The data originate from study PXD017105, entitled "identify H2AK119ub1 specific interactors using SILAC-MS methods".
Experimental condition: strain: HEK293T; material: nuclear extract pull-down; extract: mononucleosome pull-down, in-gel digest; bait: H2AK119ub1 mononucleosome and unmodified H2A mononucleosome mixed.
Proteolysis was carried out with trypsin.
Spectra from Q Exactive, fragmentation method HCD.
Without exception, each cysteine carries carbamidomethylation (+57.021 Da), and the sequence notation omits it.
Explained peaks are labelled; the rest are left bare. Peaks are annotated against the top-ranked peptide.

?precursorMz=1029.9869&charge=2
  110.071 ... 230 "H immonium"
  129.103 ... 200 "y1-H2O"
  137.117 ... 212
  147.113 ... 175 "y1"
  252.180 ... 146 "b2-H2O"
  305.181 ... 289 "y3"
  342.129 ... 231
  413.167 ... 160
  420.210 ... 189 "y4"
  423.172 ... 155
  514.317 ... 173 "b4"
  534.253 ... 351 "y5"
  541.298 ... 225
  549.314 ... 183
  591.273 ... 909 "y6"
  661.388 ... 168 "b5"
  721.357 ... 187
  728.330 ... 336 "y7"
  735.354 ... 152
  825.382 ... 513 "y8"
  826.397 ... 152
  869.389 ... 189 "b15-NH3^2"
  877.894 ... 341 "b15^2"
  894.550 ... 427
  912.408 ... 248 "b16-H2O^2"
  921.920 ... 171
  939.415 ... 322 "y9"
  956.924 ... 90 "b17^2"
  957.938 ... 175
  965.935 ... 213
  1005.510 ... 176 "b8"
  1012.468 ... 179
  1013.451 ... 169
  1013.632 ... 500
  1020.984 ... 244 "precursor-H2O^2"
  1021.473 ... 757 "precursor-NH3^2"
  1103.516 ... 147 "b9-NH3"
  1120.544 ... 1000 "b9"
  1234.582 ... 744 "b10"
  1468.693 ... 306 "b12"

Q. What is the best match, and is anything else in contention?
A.
#1 RIMLFTNEDNPHGNDSAK - 99%

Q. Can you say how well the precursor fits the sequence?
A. Calc. m/z 1029.9867, error +0.2 ppm.

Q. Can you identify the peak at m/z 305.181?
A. The annotation at m/z 305.181 is y3, which stands for the last 3 residues (SAK), charge 1+.